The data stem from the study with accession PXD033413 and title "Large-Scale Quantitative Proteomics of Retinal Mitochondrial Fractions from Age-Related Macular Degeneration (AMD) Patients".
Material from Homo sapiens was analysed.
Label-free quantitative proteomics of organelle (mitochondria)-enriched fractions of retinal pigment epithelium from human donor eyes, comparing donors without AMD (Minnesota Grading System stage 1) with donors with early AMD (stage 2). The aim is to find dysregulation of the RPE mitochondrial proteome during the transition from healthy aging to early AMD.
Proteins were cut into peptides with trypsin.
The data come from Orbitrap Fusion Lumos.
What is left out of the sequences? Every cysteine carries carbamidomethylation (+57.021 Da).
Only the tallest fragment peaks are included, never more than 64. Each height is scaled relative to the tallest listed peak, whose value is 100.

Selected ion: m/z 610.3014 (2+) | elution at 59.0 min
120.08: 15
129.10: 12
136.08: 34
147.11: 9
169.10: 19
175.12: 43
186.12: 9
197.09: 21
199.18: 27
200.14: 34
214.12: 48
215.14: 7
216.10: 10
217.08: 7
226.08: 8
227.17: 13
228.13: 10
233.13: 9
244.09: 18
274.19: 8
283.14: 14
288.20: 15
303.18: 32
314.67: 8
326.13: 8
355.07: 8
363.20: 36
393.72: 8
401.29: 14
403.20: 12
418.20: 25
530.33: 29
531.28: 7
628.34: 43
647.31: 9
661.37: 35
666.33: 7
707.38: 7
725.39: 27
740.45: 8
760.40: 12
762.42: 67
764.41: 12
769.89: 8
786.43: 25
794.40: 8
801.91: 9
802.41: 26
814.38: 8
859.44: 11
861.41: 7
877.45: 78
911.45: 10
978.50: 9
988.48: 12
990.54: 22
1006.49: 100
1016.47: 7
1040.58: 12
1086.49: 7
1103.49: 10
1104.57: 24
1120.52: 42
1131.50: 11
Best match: VNEDTMELLR
Conf.: 50%
Close rivals: VNEDTMELIR - 50%
Leucine and isoleucine cannot be told apart here.
Precursor neutral mass: 1218.588 Da
Fragment annotation, assuming the first: 175.12 (y1); 288.20 (y2); 401.29 (y3); 530.33 (y4); 661.37 (y5); 762.42 (y6); 877.45 (y7); 1006.49 (y8); 1120.52 (y9); 214.12 (b2); 859.44 (y7-H2O); 988.48 (y8-H2O); 197.09 (b2-NH3); 326.13 (b3-NH3); 186.12 (a2); 199.18 (int LL-CO); 216.10 (int NE-CO); 217.08 (int DT); 226.08 (int NE-H2O); 227.17 (int LL); 244.09 (int NE)